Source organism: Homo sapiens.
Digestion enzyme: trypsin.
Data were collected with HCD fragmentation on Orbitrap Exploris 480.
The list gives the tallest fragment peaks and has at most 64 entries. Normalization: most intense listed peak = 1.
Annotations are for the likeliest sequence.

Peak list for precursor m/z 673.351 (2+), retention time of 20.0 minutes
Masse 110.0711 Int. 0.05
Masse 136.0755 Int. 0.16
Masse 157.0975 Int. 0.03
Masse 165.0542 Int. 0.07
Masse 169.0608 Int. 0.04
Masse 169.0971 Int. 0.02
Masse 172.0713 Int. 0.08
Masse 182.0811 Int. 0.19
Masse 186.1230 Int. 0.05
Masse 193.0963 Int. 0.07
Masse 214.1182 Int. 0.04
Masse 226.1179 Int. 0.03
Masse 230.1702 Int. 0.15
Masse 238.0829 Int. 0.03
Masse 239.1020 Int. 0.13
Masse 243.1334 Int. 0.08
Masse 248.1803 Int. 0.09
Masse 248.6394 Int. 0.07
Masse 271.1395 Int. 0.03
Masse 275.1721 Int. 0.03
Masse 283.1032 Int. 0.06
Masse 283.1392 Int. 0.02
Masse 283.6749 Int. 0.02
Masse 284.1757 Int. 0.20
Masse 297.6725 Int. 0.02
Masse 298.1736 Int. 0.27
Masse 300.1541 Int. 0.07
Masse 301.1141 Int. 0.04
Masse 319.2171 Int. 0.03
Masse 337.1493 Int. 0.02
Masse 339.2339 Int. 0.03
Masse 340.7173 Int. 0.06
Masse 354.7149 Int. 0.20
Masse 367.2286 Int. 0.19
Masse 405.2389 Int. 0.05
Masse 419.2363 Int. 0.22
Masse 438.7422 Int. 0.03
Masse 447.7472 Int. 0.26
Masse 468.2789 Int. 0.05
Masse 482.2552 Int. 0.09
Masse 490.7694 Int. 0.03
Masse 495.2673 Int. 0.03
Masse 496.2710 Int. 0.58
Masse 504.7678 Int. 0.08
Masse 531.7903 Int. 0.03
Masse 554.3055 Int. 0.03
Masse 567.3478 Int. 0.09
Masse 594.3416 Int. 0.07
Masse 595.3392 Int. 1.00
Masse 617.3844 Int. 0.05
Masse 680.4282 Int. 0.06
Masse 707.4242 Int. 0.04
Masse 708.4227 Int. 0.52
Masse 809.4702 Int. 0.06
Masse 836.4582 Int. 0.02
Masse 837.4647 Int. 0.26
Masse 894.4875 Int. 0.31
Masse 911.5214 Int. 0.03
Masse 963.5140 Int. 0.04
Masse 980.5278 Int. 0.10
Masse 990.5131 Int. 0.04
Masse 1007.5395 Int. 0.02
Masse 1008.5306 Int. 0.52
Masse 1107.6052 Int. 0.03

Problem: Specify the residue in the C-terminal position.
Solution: It is tyrosine (Y).

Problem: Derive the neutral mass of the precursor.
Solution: Computed: 1344.687 Da. Method: (m/z − 1.00728) × 2.

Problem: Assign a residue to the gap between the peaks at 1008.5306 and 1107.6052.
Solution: Spacing 99.0746 -> valine (V), residue mass 99.0684.

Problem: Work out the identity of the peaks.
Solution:
y1: 182.0811
y2: 239.1020
b1: 367.2286
b2: 496.2710
b3: 595.3392
b4: 708.4227
b5: 837.4647
b5 2+: 419.2363
b6: 894.4875
b6 2+: 447.7472
b7: 1008.5306
b7 2+: 504.7678
b8: 1107.6052
b8 2+: 554.3055
b6-H2O 2+: 438.7422
b7-H2O: 990.5131
a1: 339.2339
a2: 468.2789
a3: 567.3478
a4: 680.4282
a5: 809.4702
int VG: 157.0975
int GN: 172.0713
int NV-CO: 186.1230
int NV: 214.1182
int LE: 243.1334
int GNV: 271.1395
int EGN-H2O: 283.1032
int LEG: 300.1541
int EGN: 301.1141
H immonium: 110.0711
Y immonium: 136.0755
whole tag: 230.1702

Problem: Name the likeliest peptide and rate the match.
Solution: (+229.16)-HEVLEGNVGY, 99%

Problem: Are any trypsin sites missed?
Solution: Missed cleavages: none.

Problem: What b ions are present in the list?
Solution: b1, b2, b3, b4, b5, b6, b7 and b8.

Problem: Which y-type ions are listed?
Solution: y1 and y2.